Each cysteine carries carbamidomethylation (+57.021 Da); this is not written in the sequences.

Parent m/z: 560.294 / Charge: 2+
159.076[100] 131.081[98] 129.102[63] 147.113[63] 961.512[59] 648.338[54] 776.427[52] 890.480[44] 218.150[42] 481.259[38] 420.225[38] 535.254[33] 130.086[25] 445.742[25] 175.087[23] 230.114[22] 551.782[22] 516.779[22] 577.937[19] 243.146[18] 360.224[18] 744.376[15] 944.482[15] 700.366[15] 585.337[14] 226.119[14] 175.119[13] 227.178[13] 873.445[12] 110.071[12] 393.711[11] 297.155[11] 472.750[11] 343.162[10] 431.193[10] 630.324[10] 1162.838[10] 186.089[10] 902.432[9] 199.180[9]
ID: SAANKLDW[Oxidation]AK
Confidence in the match: 90%
Mods: oxidation on W8 | Formula: C49H78N14O16 | Calculated mass: 1118.5720 Da | Explained intensity: 84% | Bond coverage: 9 of 9 | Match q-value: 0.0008 | Protein: ATP synthase subunit d, mitochondrial (ATP7, P30902) | Taxon: Saccharomyces cerevisiae
Assigned peaks: y1-18 129.102, y1-17 130.086, a2 131.081, y1 147.113, b2 159.076, internal AN 186.089, y2 218.150, b3 230.114, internal NK 243.146, y3 420.225, internal LDW[Oxidation] 431.193, y7^2+ 445.742, y8-17^2+ 472.750, y8^2+ 481.259, y9^2+ 516.779, y4 535.254, precursor-17^2+ 551.782, b6 585.337, y5-18 630.324, y5 648.338, b7 700.366, y6 776.427, y7-17 873.445, y7 890.480, b8 902.432, y8-17 944.482, y8 961.512

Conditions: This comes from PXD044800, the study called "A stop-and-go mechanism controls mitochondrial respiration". Organism: Saccharomyces cerevisiae. Conditions of this sample: material: mitochondria. Digestion protease: trypsin. These spectra were measured on Orbitrap Exploris 480.